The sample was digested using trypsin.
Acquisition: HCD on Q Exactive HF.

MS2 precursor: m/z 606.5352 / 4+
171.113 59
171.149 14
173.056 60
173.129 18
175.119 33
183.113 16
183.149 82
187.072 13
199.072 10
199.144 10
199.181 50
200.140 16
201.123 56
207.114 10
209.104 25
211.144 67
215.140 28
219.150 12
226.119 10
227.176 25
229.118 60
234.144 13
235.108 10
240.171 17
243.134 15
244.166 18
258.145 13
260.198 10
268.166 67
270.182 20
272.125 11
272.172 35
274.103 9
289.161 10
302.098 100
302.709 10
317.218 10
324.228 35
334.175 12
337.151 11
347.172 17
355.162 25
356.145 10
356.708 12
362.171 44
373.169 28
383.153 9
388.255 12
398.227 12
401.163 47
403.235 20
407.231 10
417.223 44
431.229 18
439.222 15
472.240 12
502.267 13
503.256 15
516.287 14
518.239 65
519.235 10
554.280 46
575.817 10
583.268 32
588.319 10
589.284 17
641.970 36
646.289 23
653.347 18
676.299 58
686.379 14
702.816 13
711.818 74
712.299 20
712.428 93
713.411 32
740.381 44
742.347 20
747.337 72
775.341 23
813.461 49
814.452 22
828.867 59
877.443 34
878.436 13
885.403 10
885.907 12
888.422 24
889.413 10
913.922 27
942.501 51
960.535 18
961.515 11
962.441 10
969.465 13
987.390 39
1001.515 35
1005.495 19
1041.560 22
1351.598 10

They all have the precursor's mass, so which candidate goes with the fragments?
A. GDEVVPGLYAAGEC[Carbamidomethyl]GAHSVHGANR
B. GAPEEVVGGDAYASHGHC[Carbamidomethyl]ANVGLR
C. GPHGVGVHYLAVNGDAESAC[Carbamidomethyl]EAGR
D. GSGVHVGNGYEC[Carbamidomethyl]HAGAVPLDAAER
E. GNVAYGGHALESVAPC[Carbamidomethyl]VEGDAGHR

GDEVVPGLYAAGEC[Carbamidomethyl]GAHSVHGANR, candidate A.

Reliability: 99%
Explained peaks:
- y_1, 175.119
- y_2, 289.161
- y_4, 417.223
- y_5, 554.280
- y_6, 653.347
- y_7, 740.381
- y_8, 877.443
- y_8^2, 439.222
- y_10, 1005.495
- y_10^2, 503.256
- y_11^2, 583.268
- y_13, 1351.598
- y_13^2, 676.299
- y_14^2, 711.818
- y_15^2, 747.337
- y_16^2, 828.867
- y_17^2, 885.403
- y_18^2, 913.922
- y_19^2, 962.441
- y_19^3, 641.970
- b_2, 173.056
- b_3, 302.098
- b_4, 401.163
- y_14-18^2, 702.816
- b_4-18, 383.153
- a_3, 274.103
- a_4, 373.169
- internal PGL, 268.166
- internal GLY, 334.175
- internal PGLY, 431.229
- internal PGLYA, 502.267
- y_17^2 iso1, 885.907